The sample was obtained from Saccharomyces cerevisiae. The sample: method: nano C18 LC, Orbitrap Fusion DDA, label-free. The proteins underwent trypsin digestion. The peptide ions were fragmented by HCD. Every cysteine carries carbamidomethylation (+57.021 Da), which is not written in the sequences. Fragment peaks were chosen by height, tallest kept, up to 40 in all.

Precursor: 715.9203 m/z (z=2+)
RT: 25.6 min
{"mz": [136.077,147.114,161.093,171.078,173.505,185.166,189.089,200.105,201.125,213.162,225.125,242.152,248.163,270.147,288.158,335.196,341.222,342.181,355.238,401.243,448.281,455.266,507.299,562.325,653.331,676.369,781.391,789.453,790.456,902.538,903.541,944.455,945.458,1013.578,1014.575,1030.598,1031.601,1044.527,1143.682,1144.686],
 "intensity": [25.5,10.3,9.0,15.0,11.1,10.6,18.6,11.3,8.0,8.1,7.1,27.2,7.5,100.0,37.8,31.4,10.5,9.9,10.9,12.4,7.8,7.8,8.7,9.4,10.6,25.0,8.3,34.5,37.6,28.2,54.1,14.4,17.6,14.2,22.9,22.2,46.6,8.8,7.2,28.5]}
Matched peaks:
| m/z | ion |
|---|---|
| 147.114 | y1+ +K |
| 248.163 | y2+ +T |
| 335.196 | y3+ +S |
| 448.281 | y4+ +I |
| 562.325 | y5+ +N |
| 676.369 | y6+ +N |
| 789.453 | y7+ +L |
| 902.538 | y8+ +L |
| 1030.598 | y9+ +Q |
| 1143.682 | y10+ +I |
| 189.089 | b2+ +ST |
| 288.158 | b3+ +V |
| 401.243 | b4+ +I |
| 1013.578 | y9-NH3+ |
| 171.078 | b2-H2O+ |
| 270.147 | b3-H2O+ |
| 161.093 | a2+ |
| 185.166 | internal VI-CO |
| 201.125 | internal TV |
| 213.162 | internal VI |
| 242.152 | internal IQ |
| 341.222 | internal VIQ |
| 342.181 | internal LNN |
| 355.238 | internal IQL |
| 455.266 | internal LLNN |
Putative peptide: STVIQLLNNISTK, 0.99
Modified residues: none | Formula: C62H111N17O21 | Precursor error: +8.4 ppm | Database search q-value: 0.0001 | Protein: Protein ARG5,6, mitochondrial (ARG5,6, Q01217) | Residues: 69-81 | Protein's organism: Saccharomyces cerevisiae | Neutral mass: 1429.826 Da | Order taken from the database: S1-T2